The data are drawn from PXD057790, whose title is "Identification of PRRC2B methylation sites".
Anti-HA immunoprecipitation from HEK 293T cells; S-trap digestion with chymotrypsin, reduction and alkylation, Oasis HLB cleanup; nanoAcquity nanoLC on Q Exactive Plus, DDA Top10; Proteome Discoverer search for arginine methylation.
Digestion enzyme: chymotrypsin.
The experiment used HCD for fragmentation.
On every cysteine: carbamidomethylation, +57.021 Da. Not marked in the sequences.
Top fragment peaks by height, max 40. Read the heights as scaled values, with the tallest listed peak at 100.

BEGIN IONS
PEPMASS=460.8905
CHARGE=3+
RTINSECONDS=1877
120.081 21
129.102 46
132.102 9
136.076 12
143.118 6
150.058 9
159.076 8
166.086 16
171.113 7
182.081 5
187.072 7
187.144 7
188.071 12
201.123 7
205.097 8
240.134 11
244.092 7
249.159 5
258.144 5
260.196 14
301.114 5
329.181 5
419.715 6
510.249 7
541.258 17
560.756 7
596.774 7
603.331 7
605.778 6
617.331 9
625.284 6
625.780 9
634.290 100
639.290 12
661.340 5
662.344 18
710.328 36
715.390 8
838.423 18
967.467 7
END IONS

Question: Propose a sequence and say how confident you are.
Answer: IGENEKAERMGF [0.99]

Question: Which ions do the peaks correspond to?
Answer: 634.290 y11++, 710.328 y6, 120.081 immonium F, 838.423 y7, 541.258 y9++, 166.086 y1, 639.290 y5, 240.134 EK-H2O internal, 625.780 y11-NH3++, 159.076 GE-CO internal, 205.097 y2-H2O, 967.467 y8, 187.072 GE internal, 510.249 y4, 171.113 b2, 244.092 EN internal, 596.774 y10-H2O++, 605.778 y10++, 143.118 a2, 625.284 y11-H2O++, 419.715 y7++, 301.114 GEN internal, 258.144 EK internal, 329.181 EKA internal